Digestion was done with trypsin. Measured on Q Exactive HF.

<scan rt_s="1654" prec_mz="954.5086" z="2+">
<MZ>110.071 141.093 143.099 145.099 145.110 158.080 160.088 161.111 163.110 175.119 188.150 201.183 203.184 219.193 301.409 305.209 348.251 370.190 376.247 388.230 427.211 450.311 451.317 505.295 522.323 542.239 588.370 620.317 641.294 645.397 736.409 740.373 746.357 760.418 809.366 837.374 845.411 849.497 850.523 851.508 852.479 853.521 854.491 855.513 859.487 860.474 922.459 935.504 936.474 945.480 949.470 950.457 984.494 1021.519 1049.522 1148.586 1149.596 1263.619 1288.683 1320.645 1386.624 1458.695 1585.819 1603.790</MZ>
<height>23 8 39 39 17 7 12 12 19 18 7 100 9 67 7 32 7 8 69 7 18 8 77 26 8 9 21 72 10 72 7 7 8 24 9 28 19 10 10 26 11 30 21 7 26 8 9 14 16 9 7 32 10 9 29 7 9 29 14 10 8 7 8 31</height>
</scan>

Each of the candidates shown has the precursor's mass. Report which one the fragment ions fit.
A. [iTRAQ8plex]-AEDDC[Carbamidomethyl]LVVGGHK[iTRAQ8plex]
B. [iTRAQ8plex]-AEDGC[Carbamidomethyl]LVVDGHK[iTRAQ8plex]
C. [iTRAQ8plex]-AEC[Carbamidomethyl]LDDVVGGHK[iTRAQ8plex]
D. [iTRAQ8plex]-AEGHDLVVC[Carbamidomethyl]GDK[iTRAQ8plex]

B, that is, [iTRAQ8plex]-AEDGC[Carbamidomethyl]LVVDGHK[iTRAQ8plex]. Number of matched b and y ions: 9 for A, 15 for B, 7 for C and 3 for D.

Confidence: firm, 99%
Assignments: 110.071 Imm-H; 305.209 tag ion; 348.251 a1; 376.247 b1; 451.317 y1; 505.295 b2; 588.370 y2; 620.317 b3; 645.397 y3; 760.418 y4; 837.374 b5; 859.487 y5; 922.459 a6; 950.457 b6; 1021.519 a7; 1049.522 b7; 1148.586 b8; 1149.596 b8 M+1; 1263.619 b9; 1288.683 y9; 1320.645 b10